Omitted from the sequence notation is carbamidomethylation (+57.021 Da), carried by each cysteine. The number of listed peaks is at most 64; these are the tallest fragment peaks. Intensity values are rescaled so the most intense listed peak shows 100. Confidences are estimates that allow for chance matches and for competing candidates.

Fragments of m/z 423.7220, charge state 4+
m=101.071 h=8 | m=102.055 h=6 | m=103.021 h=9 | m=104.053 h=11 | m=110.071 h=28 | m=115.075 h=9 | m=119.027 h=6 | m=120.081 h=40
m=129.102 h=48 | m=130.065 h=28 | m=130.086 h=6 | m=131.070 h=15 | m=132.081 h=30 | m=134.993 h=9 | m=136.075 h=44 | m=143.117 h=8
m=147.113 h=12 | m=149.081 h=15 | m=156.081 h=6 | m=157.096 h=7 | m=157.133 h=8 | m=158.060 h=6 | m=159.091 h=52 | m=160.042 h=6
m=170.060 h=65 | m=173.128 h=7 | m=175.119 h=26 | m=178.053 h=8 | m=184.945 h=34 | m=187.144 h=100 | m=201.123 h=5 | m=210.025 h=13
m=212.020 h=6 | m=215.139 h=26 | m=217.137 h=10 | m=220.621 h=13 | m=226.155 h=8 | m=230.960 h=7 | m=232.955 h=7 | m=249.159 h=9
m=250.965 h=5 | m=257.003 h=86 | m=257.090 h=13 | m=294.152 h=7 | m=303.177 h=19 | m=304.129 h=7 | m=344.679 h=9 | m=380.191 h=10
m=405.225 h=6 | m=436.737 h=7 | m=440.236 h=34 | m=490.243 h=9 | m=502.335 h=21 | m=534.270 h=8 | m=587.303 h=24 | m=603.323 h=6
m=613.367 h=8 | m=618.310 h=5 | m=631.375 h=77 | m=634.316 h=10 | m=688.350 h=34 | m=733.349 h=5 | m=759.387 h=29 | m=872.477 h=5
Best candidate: WSPKGTYLATFHQR
Estimated confidence: confident, 99%
Chemical formula: C79H114N22O20
Calculated mass: 1690.8580 Da
Cleavages seen: 7 of 13
Organism: Mus musculus
Fragment annotation: y1 (175.119), y2 (303.177), y3 (440.236), y3^2 (220.621), y4 (587.303), y4^2 (294.152), y5 (688.350), y5^2 (344.679), y6 (759.387), y7 (872.477), y7^2 (436.737), b11-NH3^2 (618.310), imm(Q) (101.071), imm(H) (110.071), imm(F) (120.081), imm(Y) (136.075), imm(W) (159.091)

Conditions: Sample organism: Mus musculus. Proteins were cut into peptides with trypsin. Acquisition: HCD on Q Exactive HF.